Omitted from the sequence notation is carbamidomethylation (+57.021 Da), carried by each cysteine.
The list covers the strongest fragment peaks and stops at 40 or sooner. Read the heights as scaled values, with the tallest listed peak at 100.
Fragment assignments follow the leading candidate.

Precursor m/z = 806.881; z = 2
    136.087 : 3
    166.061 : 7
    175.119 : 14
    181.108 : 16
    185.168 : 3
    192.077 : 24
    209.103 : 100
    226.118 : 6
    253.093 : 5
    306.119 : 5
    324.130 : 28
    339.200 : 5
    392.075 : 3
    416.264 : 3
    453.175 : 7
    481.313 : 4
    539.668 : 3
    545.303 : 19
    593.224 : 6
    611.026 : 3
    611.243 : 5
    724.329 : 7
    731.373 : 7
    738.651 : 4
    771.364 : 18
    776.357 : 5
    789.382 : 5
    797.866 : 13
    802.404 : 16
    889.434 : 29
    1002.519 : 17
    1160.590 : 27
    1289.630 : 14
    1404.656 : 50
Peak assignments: y(1) +R = 175.119, y(3) +QL = 416.264, y(4) +E = 545.303, y(6) +AD = 731.373, y(7) +A = 802.404, y(8) +S = 889.434, y(9) +L = 1002.519, y(11) +GT = 1160.590, y(12) +Q(+0.98) = 1289.630, y(13) +D = 1404.656, y(14)^2+ +H = 771.364, b(2) +AH = 209.103, b(3) +D = 324.130, b(4) +Q(+0.98) = 453.175, b(6) +GT = 611.243, b(7) +L = 724.329, b(3)-H2O = 306.119, a(2) = 181.108, int(HD) = 253.093
Candidate: AHDQ(+0.98)GTLSAADEQLR (confidence 99%)
Theoretical neutral mass: 1611.7489 Da
Protein: Metallo-beta-lactamase domain-containing protein (TRIADDRAFT_37642, B3RTI2)
Protein positions: 490-504
Order not fixed by the main ion series: G5-T6, A10-D11, Q13-L14

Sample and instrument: The sample comes from Trichoplax sp. H2. The sample: material: whole animals. The sample was digested using trypsin. The measurements used Q Exactive as the mass spectrometer and HCD for fragmentation.